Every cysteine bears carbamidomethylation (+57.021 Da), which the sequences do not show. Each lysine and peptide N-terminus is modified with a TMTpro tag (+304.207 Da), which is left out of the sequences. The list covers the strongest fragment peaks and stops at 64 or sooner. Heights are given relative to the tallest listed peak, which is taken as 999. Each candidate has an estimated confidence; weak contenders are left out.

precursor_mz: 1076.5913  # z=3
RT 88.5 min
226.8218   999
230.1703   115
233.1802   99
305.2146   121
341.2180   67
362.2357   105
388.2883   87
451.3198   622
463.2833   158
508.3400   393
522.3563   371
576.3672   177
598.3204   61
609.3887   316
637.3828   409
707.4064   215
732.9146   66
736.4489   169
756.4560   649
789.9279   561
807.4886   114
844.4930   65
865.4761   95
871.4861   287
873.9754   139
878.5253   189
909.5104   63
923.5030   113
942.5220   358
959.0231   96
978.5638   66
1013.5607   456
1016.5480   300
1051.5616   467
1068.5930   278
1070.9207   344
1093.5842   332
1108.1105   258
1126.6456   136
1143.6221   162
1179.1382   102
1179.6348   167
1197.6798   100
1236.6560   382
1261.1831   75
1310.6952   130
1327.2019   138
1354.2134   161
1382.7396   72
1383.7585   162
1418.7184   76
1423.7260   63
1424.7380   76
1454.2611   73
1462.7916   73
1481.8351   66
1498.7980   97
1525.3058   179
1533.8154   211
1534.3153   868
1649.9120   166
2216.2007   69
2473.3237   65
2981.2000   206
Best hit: GTLMGTLDTIRDPAVANAIAADFSAK
Conf.: almost certain
Formula: C129[13C]14H237N33[15N]4O44S
Precursor error: +0.1 ppm
Backbone bonds with an ion: 20 of 25
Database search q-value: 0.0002
Protein's organism: Bdellovibrio bacteriovorus
Explained peaks:
226.8218   999 (?)
230.1703   115 (?)
233.1802   99 (?)
305.2146   121 (whole tag)
341.2180   67 (?)
362.2357   105 (b1)
388.2883   87 (?)
451.3198   622 (y1)
463.2833   158 (b2)
508.3400   393 (?)
522.3563   371 (y2)
576.3672   177 (b3)
598.3204   61 (?)
609.3887   316 (y3)
637.3828   409 (?)
707.4064   215 (b4)
732.9146   66 (?)
736.4489   169 (?)
756.4560   649 (y4)
789.9279   561 (b12^2)
807.4886   114 (?)
844.4930   65 (?)
865.4761   95 (b6)
871.4861   287 (y5)
873.9754   139 (b14^2)
878.5253   189 (?)
909.5104   63 (?)
923.5030   113 (b15^2)
942.5220   358 (y6)
959.0231   96 (b16^2)
978.5638   66 (b7)
1013.5607   456 (y7)
1016.5480   300 (?)
1051.5616   467 (b18^2)
1068.5930   278 (?)
1070.9207   344 (p-17^3)
1093.5842   332 (b8)
1108.1105   258 (b19^2)
1126.6456   136 (y8)
1143.6221   162 (b20^2)
1179.1382   102 (b21^2)
1179.6348   167 (b21^2 iso1)
1197.6798   100 (y9)
1236.6560   382 (b22^2)
1261.1831   75 (y22^2)
1310.6952   130 (?)
1327.2019   138 (?)
1354.2134   161 (?)
1382.7396   72 (?)
1383.7585   162 (?)
1418.7184   76 (?)
1423.7260   63 (?)
1424.7380   76 (?)
1454.2611   73 (?)
1462.7916   73 (?)
1481.8351   66 (y12)
1498.7980   97 (?)
1525.3058   179 (?)
1533.8154   211 (?)
1534.3153   868 (?)
1649.9120   166 (y14)
2216.2007   69 (?)
2473.3237   65 (?)
2981.2000   206 (?)

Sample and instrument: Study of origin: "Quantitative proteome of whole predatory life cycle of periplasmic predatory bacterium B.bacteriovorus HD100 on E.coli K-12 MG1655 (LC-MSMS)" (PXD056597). Species sampled: Bdellovibrio bacteriovorus HD100. Experimental condition: strain: HD100 and K-12 MG1655; material: cell pellet; genotype: wild type; medium: Ca/HEPES buffer. Proteins were proteolysed with trypsin. The instrument in this experiment was Orbitrap Fusion Lumos.